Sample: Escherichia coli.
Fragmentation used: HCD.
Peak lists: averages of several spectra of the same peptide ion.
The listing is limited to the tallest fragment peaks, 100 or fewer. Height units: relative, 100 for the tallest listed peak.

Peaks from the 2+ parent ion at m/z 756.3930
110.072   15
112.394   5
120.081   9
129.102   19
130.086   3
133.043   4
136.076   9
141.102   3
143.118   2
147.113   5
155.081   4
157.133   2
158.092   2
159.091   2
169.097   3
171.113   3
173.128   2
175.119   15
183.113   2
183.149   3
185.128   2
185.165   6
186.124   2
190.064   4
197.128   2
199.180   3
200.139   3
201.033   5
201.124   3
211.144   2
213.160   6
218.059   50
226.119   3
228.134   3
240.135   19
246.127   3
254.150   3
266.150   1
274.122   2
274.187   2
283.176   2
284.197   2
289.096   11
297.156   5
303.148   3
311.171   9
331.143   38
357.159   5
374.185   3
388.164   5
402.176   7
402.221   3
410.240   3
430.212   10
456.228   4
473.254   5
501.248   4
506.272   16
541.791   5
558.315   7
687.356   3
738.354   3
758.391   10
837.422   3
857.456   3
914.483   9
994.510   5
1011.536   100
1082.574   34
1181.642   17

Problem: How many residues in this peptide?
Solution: 14 residues long.

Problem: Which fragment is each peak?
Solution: 1011.536 = y9, 218.059 = b2, 331.143 = b3, 1082.574 = y10, 1181.642 = y11, 506.272 = y9^2, 175.119 = y1, 110.072 = imm(H), 758.391 = y6, 430.212 = b4, 914.483 = y8, 120.081 = imm(F), 558.315 = y4, 185.165 = int. IV-CO, 213.160 = int. IV, 473.254 = a5, 994.510 = y9-NH3, 541.791 = y10^2, 133.043 = imm(C(cam)), 155.081 = int. PG, 190.064 = a2, 501.248 = b5, 687.356 = y5, 171.113 = int. VA, 857.456 = y7, 228.134 = int. GVA, 254.150 = int. PGV, 303.148 = a3, 402.221 = a4, 246.127 = int. C[Carbamidomethyl]I-CO, 226.119 = int. APG, 141.102 = int. AP-CO, 169.097 = int. AP, 143.118 = int. VA-CO, 274.122 = int. C[Carbamidomethyl]I, 274.187 = y2, 284.197 = int. IVA, 158.092 = y1-NH3

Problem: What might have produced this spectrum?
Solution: GC[Carbamidomethyl]IVAPGVAEFHVR 99%